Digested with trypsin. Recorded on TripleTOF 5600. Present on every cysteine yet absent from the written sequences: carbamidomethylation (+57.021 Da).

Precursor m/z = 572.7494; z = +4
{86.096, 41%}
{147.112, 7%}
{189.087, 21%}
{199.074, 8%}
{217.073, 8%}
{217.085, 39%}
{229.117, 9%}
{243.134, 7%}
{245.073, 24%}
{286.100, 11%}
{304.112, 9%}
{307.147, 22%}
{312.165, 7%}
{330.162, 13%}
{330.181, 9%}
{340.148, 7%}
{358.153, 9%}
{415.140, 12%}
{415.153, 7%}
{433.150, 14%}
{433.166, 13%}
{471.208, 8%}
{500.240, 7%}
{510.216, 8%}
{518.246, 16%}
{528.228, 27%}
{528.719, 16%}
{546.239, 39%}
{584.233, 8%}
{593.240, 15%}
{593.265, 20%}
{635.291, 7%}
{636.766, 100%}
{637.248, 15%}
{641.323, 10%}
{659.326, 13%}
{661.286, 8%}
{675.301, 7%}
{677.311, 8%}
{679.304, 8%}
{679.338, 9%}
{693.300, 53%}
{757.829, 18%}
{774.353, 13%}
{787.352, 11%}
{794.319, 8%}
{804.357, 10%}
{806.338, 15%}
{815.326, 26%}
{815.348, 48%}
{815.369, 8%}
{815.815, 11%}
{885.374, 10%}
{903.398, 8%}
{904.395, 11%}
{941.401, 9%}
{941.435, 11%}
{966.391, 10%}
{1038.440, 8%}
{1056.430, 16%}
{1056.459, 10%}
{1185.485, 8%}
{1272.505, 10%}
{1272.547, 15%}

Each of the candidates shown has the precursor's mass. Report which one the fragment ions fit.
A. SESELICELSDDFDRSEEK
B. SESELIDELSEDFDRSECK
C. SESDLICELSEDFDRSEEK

Best fit: B

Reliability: high, 99%
Explained peaks: 147.112 is y1; 307.147 is y2; 941.401 is y7; 471.208 is y7^2+; 1056.430 is y8; 528.719 is y8^2+; 1185.485 is y9; 593.240 is y9^2+; 1272.505 is y10; 636.766 is y10^2+; 693.300 is y11^2+; 757.829 is y12^2+; 815.348 is y13^2+; 217.085 is b2; 304.112 is b3; 433.150 is b4; 546.239 is b5; 659.326 is b6; 774.353 is b7; 903.398 is b8; 1038.440 is y8-H2O; 584.233 is y9-H2O^2+; 806.338 is y13-H2O^2+; 199.074 is b2-H2O; 286.100 is b3-H2O; 415.140 is b4-H2O; 528.228 is b5-H2O; 641.323 is b6-H2O; 885.374 is b8-H2O; 189.087 is a2; 518.246 is a5; 229.117 is int ID; 243.134 is int EL; 86.096 is immonium L/I